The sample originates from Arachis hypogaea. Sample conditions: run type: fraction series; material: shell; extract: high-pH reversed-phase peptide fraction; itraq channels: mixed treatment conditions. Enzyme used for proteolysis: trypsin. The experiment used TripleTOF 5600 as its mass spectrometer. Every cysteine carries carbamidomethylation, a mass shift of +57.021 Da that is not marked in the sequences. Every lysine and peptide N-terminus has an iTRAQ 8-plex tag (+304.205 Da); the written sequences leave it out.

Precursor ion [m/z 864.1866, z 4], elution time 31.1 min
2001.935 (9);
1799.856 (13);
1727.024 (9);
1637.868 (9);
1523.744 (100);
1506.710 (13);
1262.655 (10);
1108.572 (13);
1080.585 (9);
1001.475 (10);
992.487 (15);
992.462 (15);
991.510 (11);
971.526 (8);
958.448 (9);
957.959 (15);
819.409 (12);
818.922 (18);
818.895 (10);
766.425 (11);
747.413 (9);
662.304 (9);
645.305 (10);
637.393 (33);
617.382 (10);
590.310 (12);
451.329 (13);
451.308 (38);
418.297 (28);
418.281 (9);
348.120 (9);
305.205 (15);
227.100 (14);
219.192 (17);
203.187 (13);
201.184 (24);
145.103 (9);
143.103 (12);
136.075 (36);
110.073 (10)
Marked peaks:
451.308,y1
637.393,y2
766.425,y3
418.297,b1
747.413,b5
971.526,b7
1108.572,b8
590.310,b9^2
1523.744,b12
818.922,b13^2
957.959,b15^2
2001.935,b16
1001.475,b16^2
819.409,y12-NH3^2
1799.856,y13-H2O
1262.655,b10-H2O
1506.710,b12-NH3
992.487,b16-H2O^2
1080.585,a8
227.100,int. PE
110.073,H immonium
136.075,Y immonium
Possible identities:
#1 IGGTNHSHATQDLYDSIAAGNYPEWK [probable, 90%]
Modified residues: only the fixed ones; Molecular formula: C139[13C]14H229N41[15N]2O48; Monoisotopic mass: 3452.7211 Da; Precursor error: -1.1 ppm; Intensity explained: 67%; Backbone bonds with an ion: 12 of 25; From protein: Catalase (Ahy_A08g037744, A0A445BRP0); Stretches of unproven order: G2-N5, H6-S7, T10-D12, Y14-D15, I17-P23